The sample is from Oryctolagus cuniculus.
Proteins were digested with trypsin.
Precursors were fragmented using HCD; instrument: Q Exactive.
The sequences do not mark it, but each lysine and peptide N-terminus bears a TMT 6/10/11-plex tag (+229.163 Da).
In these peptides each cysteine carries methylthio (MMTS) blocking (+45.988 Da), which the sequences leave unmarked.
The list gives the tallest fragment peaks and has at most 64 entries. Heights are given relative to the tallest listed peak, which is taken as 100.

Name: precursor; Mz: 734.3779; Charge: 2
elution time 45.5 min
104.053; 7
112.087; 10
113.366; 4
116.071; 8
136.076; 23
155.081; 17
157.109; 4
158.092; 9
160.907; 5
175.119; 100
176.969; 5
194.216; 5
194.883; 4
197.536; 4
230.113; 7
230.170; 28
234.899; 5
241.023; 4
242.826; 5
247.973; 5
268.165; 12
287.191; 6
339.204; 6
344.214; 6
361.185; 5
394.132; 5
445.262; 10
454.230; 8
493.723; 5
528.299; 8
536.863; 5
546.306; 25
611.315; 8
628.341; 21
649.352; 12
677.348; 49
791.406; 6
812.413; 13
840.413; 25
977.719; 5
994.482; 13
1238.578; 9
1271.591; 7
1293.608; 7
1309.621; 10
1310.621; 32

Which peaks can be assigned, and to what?
104.05 M immonium, 112.09 R-17 immonium, 136.08 Y immonium, 155.08 int PG, 157.11 y1-18, 158.09 y1-17, 175.12 y1, 230.17 tag ion, 268.17 int PGI, 287.19 b1, 339.20 int PGIA, 344.21 b2, 361.19 y3, 445.26 b3, 454.23 int PGIAD, 528.30 b4-18, 546.31 b4, 611.32 y6-17, 628.34 y6, 649.35 a5, 677.35 b5, 791.41 y7, 812.41 a6, 840.41 b6, 994.48 b8

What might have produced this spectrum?
GGTTMYPGIADR
Confidence: 99%
Next best: none found

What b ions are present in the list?
b1, b2, b3, b4, b5, b6 and b8.

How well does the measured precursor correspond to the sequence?
That is an error of +1.5 ppm, since the calculated m/z is 734.3768.